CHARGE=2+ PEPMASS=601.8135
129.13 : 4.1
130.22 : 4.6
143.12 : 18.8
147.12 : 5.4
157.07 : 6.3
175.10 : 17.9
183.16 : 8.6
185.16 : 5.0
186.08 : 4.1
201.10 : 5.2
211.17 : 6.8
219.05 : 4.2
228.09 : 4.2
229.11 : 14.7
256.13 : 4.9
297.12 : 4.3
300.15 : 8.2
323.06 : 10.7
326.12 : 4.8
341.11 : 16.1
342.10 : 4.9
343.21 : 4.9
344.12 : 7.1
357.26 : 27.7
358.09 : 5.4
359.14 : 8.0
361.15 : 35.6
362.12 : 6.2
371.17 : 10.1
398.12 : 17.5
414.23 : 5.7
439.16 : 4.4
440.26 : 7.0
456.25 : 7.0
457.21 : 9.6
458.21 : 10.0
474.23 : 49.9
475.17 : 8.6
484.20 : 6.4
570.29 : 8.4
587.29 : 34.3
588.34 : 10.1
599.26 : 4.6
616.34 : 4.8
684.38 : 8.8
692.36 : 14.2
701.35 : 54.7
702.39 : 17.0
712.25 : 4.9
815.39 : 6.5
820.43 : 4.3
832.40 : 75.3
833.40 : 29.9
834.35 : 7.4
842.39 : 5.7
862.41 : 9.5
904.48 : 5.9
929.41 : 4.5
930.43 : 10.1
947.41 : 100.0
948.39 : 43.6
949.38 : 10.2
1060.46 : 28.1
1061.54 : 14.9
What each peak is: 175.10 is y1 +R, 361.15 is y3 +GE, 474.23 is y4 +L, 587.29 is y5 +L, 701.35 is y6 +N, 832.40 is y7 +M, 947.41 is y8 +D, 1060.46 is y9 +L, 143.12 is b2 +AA, 256.13 is b3 +L, 371.17 is b4 +D, 616.34 is b6 +MN, 842.39 is b8 +LL, 157.07 is y1-H2O, 344.12 is y3-NH3, 456.25 is y4-H2O, 457.21 is y4-NH3, 570.29 is y5-NH3, 684.38 is y6-NH3, 815.39 is y7-NH3, 929.41 is y8-H2O, 930.43 is y8-NH3, 484.20 is b5-H2O, 599.26 is b6-NH3, 712.25 is b7-NH3, 228.09 is a3, 362.12 is y3+i, 475.17 is y4+i, 588.34 is y5+i, 702.39 is y6+i, 833.40 is y7+i, 948.39 is y8+i, 1061.54 is y9+i
Hits:
1. AALDMNLLGER, probability 99%
Mods: none | Calculated mass: 1201.6125 Da | Bond coverage: 8 of 10 | Protein: Ribonuclease PH (rph, Q113J5) | Residues: 101-111 | Taxon: Trichodesmium erythraeum

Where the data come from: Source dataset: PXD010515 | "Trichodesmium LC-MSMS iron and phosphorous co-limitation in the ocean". The sample derives from Trichodesmium erythraeum IMS101. Sample conditions: strain: IMS101. Digestion was done with trypsin. The mass spectrometer was Orbitrap Fusion. Low-resolution MS/MS; allow 0.5 m/z on fragment masses.